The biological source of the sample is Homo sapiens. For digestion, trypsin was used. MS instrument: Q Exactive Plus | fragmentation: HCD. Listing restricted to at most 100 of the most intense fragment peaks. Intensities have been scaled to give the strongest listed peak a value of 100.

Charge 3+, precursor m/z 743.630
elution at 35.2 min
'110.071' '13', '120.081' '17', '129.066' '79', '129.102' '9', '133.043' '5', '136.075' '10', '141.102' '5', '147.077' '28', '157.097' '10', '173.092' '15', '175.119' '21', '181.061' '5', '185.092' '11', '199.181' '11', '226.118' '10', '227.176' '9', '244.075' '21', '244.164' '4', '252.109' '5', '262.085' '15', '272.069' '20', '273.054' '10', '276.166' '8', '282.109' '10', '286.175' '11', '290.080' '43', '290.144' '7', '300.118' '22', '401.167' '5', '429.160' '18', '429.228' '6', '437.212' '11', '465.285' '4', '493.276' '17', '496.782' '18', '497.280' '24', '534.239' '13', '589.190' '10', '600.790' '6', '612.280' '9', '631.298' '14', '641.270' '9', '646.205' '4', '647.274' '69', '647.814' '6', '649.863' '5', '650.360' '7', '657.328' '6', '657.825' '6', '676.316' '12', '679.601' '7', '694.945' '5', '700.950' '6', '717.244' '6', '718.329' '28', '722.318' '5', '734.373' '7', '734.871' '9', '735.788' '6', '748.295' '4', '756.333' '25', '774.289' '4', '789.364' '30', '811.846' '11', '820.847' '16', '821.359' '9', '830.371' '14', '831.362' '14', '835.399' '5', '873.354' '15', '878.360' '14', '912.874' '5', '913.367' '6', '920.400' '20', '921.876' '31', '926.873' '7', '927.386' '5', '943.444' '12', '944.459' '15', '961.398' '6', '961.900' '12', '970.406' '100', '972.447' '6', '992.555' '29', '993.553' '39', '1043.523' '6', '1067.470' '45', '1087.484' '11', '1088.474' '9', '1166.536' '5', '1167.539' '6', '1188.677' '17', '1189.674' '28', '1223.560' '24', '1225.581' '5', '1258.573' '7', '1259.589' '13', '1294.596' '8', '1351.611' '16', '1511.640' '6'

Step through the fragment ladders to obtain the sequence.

Since the precursor at m/z 743.630 has charge 3+, its neutral mass is 2227.868 Da.

y fragments, read from the C-terminus, starting with one water and one proton (19.018):
y1 175.119: +156.101 = R
y2 290.144: +115.025 = D
y3 437.212: +147.068 = F
y4 631.298: +194.086 = H(+57.02)
y5 718.329: +87.031 = S
y6 789.364: +71.035 = A
y7 920.400: +131.036 = M
y8 1067.470: +147.070 = F
y9 1166.536: +99.066 = V
y10 1223.560: +57.024 = G
y11 1294.596: +71.036 = A
y12 1351.611: +57.015 = G
y13 1511.640: +160.029 = C(+57.02)
Subtract the last y ion from the whole peptide (MH+): 717.24 = residues left unassigned

In the b series, reading runs from the N-terminus and begins at a proton (1.007):
b2 290.080: +289.073 = a gap that may be C(+57.02) + E (this step gives no order)
b? 589.190: +299.110 = residues left unassigned

The complement of y 1511.640 lies 129.05 from b 589.190: E

From these steps alone: [289.073 Da][299.110 Da]EC[Carbamidomethyl]GAGVFMASH[Carbamidomethyl]FDR.

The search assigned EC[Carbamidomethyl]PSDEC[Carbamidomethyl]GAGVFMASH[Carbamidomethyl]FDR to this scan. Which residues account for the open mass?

Gap 289.073 -> EC[Carbamidomethyl] (289.073)
Gap 299.110 -> PSD (299.112)
Calculated mass 2227.872 Da; observed 2227.868 Da.

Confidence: 0.90
Annotated peaks: 175.119 is y1, 290.144 is y2, 437.212 is y3, 631.298 is y4, 718.329 is y5, 789.364 is y6, 920.400 is y7, 1067.470 is y8, 534.239 is y8(2+), 1166.536 is y9, 1223.560 is y10, 612.280 is y10(2+), 1294.596 is y11, 1351.611 is y12, 676.316 is y12(2+), 1511.640 is y13, 756.333 is y13(2+), 820.847 is y14(2+), 878.360 is y15(2+), 921.876 is y16(2+), 970.406 is y17(2+), 647.274 is y17(3+), 290.080 is b2, 589.190 is b5, 811.846 is y14-H2O(2+), 912.874 is y16-H2O(2+), 913.367 is y16-NH3(2+), 961.398 is y17-H2O(2+), 961.900 is y17-NH3(2+), 272.069 is b2-H2O, 262.085 is a2, 129.066 is internal-GA, 129.102 is internal-GV-CO, 157.097 is internal-GV, 185.092 is internal-PS, 282.109 is internal-PSD-H2O, 300.118 is internal-PSD, 429.160 is internal-PSDE, 110.071 is Imm-H, 120.081 is Imm-F, 133.043 is Imm-C(cam), 1167.539 is y9 iso1